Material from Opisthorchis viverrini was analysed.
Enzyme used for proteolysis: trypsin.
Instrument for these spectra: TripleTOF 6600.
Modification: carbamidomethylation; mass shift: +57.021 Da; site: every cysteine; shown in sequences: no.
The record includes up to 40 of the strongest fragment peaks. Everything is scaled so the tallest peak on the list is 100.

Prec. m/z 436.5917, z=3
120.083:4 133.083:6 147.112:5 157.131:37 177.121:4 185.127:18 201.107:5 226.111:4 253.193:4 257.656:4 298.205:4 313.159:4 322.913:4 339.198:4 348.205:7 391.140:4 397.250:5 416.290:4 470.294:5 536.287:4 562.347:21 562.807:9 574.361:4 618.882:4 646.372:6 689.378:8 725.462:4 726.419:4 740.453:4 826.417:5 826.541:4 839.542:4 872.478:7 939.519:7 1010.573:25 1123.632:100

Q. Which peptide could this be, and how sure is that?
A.
1. AILALHDLISNK (0.98)

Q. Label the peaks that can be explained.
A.
147.112 → y(1)
157.131 → a(2)
185.127 → b(2)
689.378 → y(6)
939.519 → y(8)
1123.632 → y(10)